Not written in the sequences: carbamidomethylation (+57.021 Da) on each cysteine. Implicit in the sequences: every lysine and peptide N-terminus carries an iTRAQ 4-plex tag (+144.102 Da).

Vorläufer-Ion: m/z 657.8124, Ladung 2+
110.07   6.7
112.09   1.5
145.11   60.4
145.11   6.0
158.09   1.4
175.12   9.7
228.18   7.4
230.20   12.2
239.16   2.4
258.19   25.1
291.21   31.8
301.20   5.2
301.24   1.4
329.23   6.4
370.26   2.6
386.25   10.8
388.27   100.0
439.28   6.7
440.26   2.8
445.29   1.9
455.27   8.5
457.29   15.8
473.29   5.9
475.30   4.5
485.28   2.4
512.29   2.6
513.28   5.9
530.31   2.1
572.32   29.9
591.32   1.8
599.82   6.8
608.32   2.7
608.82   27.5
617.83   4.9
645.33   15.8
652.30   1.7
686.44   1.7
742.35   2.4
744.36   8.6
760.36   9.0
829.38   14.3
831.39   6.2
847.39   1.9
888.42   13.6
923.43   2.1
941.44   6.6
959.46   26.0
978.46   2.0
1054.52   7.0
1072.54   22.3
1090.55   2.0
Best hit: LAGSGDDS(+79.97)PK, confident
Modified residues: phosphorylation on S8
Monoisotopic mass: 1313.6108 Da
Precursor mass error: -0.4 ppm
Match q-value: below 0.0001
From protein: Phostensin (Ppp1r18, Q8BQ30)
Location: 205-214
Residues whose order the peaks leave open: none
Assigned peaks: 145.11 is intact tag | 230.20 is a1 | 258.19 is b1 | 291.21 is y1 | 301.24 is a2 | 329.23 is b2 | 370.26 is y2-H2O | 386.25 is b3 | 388.27 is y2 | 445.29 is a4 | 455.27 is b4-H2O | 457.29 is y3-H3PO4 | 473.29 is b4 | 512.29 is b5-H2O | 530.31 is b5 | 572.32 is y4-H3PO4 | 608.82 is precursor-H3PO4 2+ | 645.33 is b6 | 742.35 is b7-H2O | 744.36 is y6-H3PO4 | 760.36 is b7 | 829.38 is b8-H3PO4 | 831.39 is y7-H3PO4 | 888.42 is y8-H3PO4 | 959.46 is y9-H3PO4

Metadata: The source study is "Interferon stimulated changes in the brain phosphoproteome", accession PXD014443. This sample is of Mus musculus origin. Recorded for this sample: material: primary astrocytes; extract: singly phosphorylated peptides; fraction: 2. The peptides come from proteins digested with trypsin. Recorded on Q Exactive.